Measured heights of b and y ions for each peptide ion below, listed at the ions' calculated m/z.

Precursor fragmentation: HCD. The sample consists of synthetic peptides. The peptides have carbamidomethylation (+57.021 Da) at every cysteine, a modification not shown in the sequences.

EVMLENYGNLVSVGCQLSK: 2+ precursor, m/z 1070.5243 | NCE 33
147.113=5% y1
229.118=56% b2
234.145=16% y2
347.229=14% y3
360.159=46% b3
473.243=12% b4
475.287=11% y4
602.285=9% b5
635.318=14% y5
692.340=95% y6
716.328=2% b6
791.408=27% y7
878.440=100% y8
936.413=2% b8
977.508=44% y9
1090.593=15% y10
1163.540=5% b10
1204.635=9% y11
1261.657=38% y12
1424.720=13% y13
1538.763=11% y14
1667.806=4% y15

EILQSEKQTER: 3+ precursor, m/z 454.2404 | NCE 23
175.119=2% y1
243.134=4% b2
267.138=1% y4(2+)
304.162=3% y2
331.185=6% y5(2+)
395.706=5% y6(2+)
405.209=10% y3
439.222=86% y7(2+)
503.252=80% y8(2+)
533.268=8% y4
559.794=100% y9(2+)
616.336=3% y10(2+)
661.363=1% y5
877.437=2% y7

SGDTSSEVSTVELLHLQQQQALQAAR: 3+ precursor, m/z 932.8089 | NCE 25
145.061=6% b2
175.119=5% y1
246.156=3% y2
260.088=23% b3
317.193=5% y3
361.135=27% b4
443.249=1% y8(2+)
445.252=5% y4
448.167=16% b5
507.278=1% y9(2+)
535.199=5% b6
558.336=4% y5
629.373=5% y6
664.242=15% b7
696.379=12% y12(2+)
752.921=6% y13(2+)
757.432=4% y7
763.310=17% b8
771.868=1% b15(2+)
809.463=8% y14(2+)
850.342=4% b9
873.984=21% y15(2+)
885.490=5% y8
892.439=1% b17(2+)
923.518=17% y16(2+)
951.390=1% b10
974.042=23% y17(2+)
1013.549=6% y9
1017.558=100% y18(2+)
1050.459=1% b11
1067.092=51% y19(2+)
1131.614=27% y20(2+)
1141.607=8% y10
1175.130=41% y21(2+)
1176.588=7% b22(2+)
1218.646=30% y22(2+)
1254.691=6% y11
1269.170=8% y23(2+)
1326.683=1% y24(2+)
1391.750=5% y12
1504.834=2% y13

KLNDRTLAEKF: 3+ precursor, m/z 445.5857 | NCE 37
166.086=100% y1
242.186=5% b2
294.181=37% y2
314.182=2% b5(2+)
364.706=3% b6(2+)
421.248=7% b7(2+)
423.224=4% y3
432.751=2% y7(2+)
456.767=10% b8(2+)
471.256=7% b4
494.261=5% y4
521.288=10% b9(2+)
547.285=10% y9(2+)
585.336=3% b10(2+)
603.828=8% y10(2+)
627.357=5% b5
728.405=4% b6
841.489=8% b7
912.526=18% b8
979.521=3% y8
1041.569=40% b9
1093.564=4% y9

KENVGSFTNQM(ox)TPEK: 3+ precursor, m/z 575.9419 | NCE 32
147.113=39% y1
258.145=18% b2
264.642=7% b5(2+)
276.155=6% y2
308.158=4% b6(2+)
372.188=14% b3
373.208=99% y3
375.179=11% y6(2+)
432.217=29% b8(2+)
471.256=30% b4
474.256=42% y4
482.724=15% y8(2+)
489.238=9% b9(2+)
528.278=25% b5
553.267=13% b10(2+)
556.258=6% y9(2+)
615.310=100% b6
621.291=65% y5
734.840=9% y13(2+)
749.350=52% y6
762.378=79% b7
790.357=7% b14(2+)
863.393=93% y7
964.440=26% y8
977.469=15% b9

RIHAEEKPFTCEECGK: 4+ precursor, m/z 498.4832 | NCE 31
147.113=31% y1
204.129=83% b3(2+)
239.648=22% b4(2+)
270.192=31% b2
304.169=26% b5(2+)
321.179=5% b8(3+)
364.165=42% y3
368.690=9% b6(2+)
370.201=11% b9(3+)
391.644=14% y6(2+)
403.884=13% b10(3+)
407.251=100% b3
432.738=11% b7(2+)
442.168=5% y7(2+)
457.228=11% b11(3+)
478.288=14% b4
481.264=8% b8(2+)
493.208=45% y4
500.242=15% b12(3+)
543.256=13% b13(3+)
554.799=17% b9(2+)
564.228=19% y9(2+)
574.580=8% y14(3+)
607.331=12% b5
622.250=53% y5
628.276=12% y10(2+)
685.338=12% b11(2+)
692.797=11% y11(2+)
736.374=30% b6
749.859=9% b12(2+)
757.319=16% y12(2+)
782.281=66% y6
792.837=22% y13(2+)
814.380=11% b13(2+)
864.469=9% b7
883.328=35% y7
1030.397=8% y8
1127.450=39% y9

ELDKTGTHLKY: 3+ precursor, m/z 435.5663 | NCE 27
182.081=52% y1
243.134=8% b2
280.663=40% y4(2+)
310.176=29% y2
331.187=9% y5(2+)
358.161=1% b3
359.698=13% y6(2+)
410.222=38% y7(2+)
423.260=27% y3
474.269=38% y8(2+)
486.256=1% b4
531.783=82% y9(2+)
560.319=18% y4
562.309=100% b10(2+)
587.304=1% b5
588.325=18% y10(2+)
644.325=2% b6
661.367=3% y5
718.388=8% y6
745.373=1% b7
819.436=15% y7
947.531=1% y8
995.516=2% b9
1062.558=1% y9

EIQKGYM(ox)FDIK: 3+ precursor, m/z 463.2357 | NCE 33
147.113=54% y1
243.134=3% b2
260.197=100% y2
261.650=1% y4(2+)
335.167=1% y5(2+)
375.224=12% y3
416.699=1% y6(2+)
445.210=1% y7(2+)
507.242=1% b8(2+)
509.257=12% y8(2+)
522.292=26% y4
573.287=2% y9(2+)
629.829=1% y10(2+)
669.328=13% y5
832.391=3% y6
889.412=15% y7
1017.507=1% y8

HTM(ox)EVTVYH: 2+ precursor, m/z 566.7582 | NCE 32
156.077=100% y1
239.114=49% b2
319.140=33% y2
386.149=6% b3
418.208=6% y3
515.192=7% b4
519.256=8% y4
614.260=7% b5
618.325=4% y5
715.308=4% b6
747.367=7% y6
814.376=6% b7
894.403=16% y7
977.440=6% b8

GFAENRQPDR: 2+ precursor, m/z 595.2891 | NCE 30
175.119=97% y1
205.097=21% b2
276.134=5% b3
387.199=22% y3
393.204=55% y6(2+)
515.257=13% y4
675.321=11% b6
803.379=16% b7
1015.459=100% b9

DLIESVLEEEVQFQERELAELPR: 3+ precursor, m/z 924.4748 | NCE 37
175.119=54% y1
229.118=100% b2
272.172=55% y2
342.202=31% b3
385.256=39% y3
471.245=21% b4
556.807=18% y9(2+)
698.420=22% y6
807.934=20% y13(2+)
872.455=31% y14(2+)
936.976=48% y15(2+)
1001.497=49% y16(2+)
1058.039=97% y17(2+)
1107.574=35% y18(2+)
1112.606=18% y9
1151.090=36% y19(2+)
1215.611=49% y20(2+)
1272.153=21% y21(2+)

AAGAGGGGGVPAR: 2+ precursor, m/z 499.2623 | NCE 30
143.081=15% b2
175.119=4% y1
200.103=46% b3
271.140=16% b4
328.162=7% b5
343.209=38% y3
385.183=4% b6
428.225=10% y11(2+)
463.744=5% y12(2+)
556.320=14% y6
613.342=28% y7
670.363=36% y8
727.385=100% y9
798.422=13% y10
855.443=26% y11

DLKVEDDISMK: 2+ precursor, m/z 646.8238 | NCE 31
147.113=27% y1
229.118=12% b2
278.153=18% y2
357.213=8% b3
365.185=34% y3
456.282=23% b4
478.269=25% y4
532.768=64% y9(2+)
585.324=6% b5
589.310=26% y10(2+)
593.296=13% y5
700.351=10% b6
708.323=17% y6
815.378=8% b7
837.366=65% y7
928.462=4% b8
936.434=100% y8
1015.494=4% b9
1064.529=21% y9
1146.535=2% b10